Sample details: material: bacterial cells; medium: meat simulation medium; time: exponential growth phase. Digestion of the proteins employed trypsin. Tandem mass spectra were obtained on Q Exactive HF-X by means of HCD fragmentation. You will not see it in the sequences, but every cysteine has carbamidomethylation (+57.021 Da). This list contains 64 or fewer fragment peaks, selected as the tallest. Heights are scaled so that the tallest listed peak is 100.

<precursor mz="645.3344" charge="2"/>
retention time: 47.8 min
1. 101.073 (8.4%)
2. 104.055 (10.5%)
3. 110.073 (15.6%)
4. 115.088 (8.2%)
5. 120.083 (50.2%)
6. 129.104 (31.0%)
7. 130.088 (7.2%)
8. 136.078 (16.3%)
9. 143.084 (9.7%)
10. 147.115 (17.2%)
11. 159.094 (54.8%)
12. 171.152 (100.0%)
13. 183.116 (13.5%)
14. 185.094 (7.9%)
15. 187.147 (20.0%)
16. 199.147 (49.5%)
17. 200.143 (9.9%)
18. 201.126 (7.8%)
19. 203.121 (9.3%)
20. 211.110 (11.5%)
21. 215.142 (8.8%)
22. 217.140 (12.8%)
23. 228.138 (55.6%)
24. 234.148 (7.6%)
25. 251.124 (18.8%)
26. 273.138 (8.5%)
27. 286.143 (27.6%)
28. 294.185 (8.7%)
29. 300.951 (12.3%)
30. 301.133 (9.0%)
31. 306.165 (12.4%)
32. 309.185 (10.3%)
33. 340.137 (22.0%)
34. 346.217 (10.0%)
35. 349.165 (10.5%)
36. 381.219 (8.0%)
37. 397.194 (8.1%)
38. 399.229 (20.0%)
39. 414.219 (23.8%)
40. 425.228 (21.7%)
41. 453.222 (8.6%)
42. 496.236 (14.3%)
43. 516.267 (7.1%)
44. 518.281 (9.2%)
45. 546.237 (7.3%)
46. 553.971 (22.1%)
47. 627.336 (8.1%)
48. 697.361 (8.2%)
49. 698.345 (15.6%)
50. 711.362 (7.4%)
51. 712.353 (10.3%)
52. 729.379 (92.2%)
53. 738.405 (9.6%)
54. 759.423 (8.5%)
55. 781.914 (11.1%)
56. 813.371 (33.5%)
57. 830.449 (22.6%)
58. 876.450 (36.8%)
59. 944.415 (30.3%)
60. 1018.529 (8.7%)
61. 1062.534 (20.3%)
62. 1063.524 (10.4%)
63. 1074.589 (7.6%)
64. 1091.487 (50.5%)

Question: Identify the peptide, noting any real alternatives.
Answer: LNWFPNHFSK
Certainty: confident

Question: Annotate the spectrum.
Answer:
| m/z | ion |
|---|---|
| 147.115 | y_1 +K |
| 234.148 | y_2 +S |
| 381.219 | y_3 +F |
| 518.281 | y_4 +H |
| 729.379 | y_6 +PN |
| 876.450 | y_7 +F |
| 1062.534 | y_8 +W |
| 228.138 | b_2 +LN |
| 414.219 | b_3 +W |
| 129.104 | y_1-H2O |
| 130.088 | y_1-NH3 |
| 711.362 | y_6-H2O |
| 712.353 | y_6-NH3 |
| 211.110 | b_2-NH3 |
| 397.194 | b_3-NH3 |
| 200.143 | a_2 |
| 349.165 | internal PNH |
| 496.236 | internal FPNH |
| 110.073 | immonium H |
| 120.083 | immonium F |
| 159.094 | immonium W |

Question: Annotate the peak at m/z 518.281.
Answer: The peak at m/z 518.281 belongs to y_4, i.e. the last 4 residues (HFSK), charge 1+.